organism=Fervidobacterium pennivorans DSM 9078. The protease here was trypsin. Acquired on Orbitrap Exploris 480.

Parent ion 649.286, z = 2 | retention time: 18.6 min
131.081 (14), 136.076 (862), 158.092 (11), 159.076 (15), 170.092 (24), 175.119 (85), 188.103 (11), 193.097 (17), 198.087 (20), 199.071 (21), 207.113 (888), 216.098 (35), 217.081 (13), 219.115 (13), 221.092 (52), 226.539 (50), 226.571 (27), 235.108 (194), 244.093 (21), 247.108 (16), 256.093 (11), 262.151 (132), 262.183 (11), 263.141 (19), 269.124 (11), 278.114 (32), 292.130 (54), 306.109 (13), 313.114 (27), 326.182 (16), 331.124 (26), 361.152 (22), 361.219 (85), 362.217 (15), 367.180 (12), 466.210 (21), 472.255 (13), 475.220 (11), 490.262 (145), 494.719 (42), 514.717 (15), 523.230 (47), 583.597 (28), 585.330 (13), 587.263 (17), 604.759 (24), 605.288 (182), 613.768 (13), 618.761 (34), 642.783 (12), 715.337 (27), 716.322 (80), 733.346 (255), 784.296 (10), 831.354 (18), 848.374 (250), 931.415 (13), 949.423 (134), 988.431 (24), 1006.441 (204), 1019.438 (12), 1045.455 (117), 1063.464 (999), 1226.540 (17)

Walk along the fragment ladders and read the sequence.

The precursor ion (m/z 649.286, charge 2+) has a neutral mass of 1296.557 Da.

Reading the y ions from the C-terminus, with water plus a proton (19.018) as the start:
y1 175.119: +156.101 = R
y2 262.151: +87.032 = S
y3 361.219: +99.068 = V
y4 490.262: +129.043 = E
y5 605.288: +115.026 = D
y6 733.346: +128.058 = Q
y7 848.374: +115.028 = D
y8 949.423: +101.049 = T
y9 1006.441: +57.018 = G
y10 1063.464: +57.023 = G
Step from the last y ion to MH+: 234.10 = possibly A + Y, or F + S, or H + P

Here is the b series, read from the N-terminus and starting from a proton (1.007):
b2 235.108: +234.101 = possibly A + Y, or F + S, or H + P
b3 292.130: +57.022 = G

The steps fix [gap 234.101]GGTDQDEVSR, where a mass stands for residues that they leave open.

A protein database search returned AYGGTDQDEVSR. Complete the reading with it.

AY accounts for the 234.101 gap (calc. 234.100).
Calculated mass 1296.558 Da; observed 1296.557 Da.

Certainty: 99%
Peak annotations:
y1: 175.12
y2: 262.15
y3: 361.22
y4: 490.26
y5: 605.29
y6: 733.35
y6++: 367.18
y7: 848.37
y8: 949.42
y8++: 475.22
y9: 1006.44
y10: 1063.46
y11++: 613.77
b2: 235.11
b3: 292.13
y1-NH3: 158.09
y4-H2O: 472.26
y6-H2O: 715.34
y6-NH3: 716.32
y7-NH3: 831.35
y8-H2O: 931.42
y8-H2O++: 466.21
y9-H2O: 988.43
y9-H2O++: 494.72
y10-H2O: 1045.46
y10-H2O++: 523.23
y11-H2O++: 604.76
a2: 207.11
int(GT-CO): 131.08
int(GT): 159.08
int(YG-CO): 193.10
int(GGT-H2O): 198.09
int(TD-H2O): 199.07
int(GGT): 216.10
int(TD): 217.08
int(YG): 221.09
int(DQ): 244.09
int(YGG): 278.11
int(GGTD): 331.12
imm. Y: 136.08